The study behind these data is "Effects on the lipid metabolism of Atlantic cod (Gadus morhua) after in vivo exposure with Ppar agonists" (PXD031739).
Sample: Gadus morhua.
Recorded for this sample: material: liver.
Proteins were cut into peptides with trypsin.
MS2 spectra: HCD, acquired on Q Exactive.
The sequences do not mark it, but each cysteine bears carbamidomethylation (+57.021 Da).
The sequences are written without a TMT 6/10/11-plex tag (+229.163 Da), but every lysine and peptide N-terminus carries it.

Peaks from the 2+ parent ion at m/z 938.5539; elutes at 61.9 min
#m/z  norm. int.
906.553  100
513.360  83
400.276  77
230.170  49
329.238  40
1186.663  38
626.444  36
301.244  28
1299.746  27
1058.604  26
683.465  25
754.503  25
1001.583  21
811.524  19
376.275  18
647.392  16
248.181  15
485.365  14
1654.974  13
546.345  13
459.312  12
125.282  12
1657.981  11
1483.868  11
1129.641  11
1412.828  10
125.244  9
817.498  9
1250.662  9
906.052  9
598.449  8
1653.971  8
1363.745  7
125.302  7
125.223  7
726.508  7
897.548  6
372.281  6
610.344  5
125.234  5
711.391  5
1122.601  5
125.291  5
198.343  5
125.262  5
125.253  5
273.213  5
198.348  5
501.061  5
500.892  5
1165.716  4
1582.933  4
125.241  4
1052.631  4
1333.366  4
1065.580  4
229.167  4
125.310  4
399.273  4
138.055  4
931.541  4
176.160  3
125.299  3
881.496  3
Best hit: VAIIGAGPSGLTSM(+15.99)K (0.99)
PTMs: oxidation on M14
Chemical formula: C77[13C]8H148N18[15N]2O24S
Error: +1.5 ppm
Share of listed intensity explained: 81%
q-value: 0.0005
Peaks accounted for: 230.170 whole tag | 301.244 a1 | 329.238 b1 | 372.281 a2 | 376.275 y1 | 400.276 b2 | 459.312 y2-CH4SO | 485.365 a3 | 513.360 b3 | 546.345 y3-CH4SO | 598.449 a4 | 610.344 y3 | 626.444 b4 | 647.392 y4-CH4SO | 683.465 b5 | 711.391 y4 | 726.508 a6 | 754.503 b6 | 811.524 b7 | 817.498 y6-CH4SO | 881.496 y6 | 906.553 parent-CH4SO++ | 1001.583 y8-CH4SO | 1052.631 b10 | 1058.604 y9-CH4SO | 1065.580 y8 | 1122.601 y9 | 1129.641 y10-CH4SO | 1165.716 b11 | 1186.663 y11-CH4SO | 1250.662 y11 | 1299.746 y12-CH4SO | 1363.745 y12 | 1412.828 y13-CH4SO | 1483.868 y14-CH4SO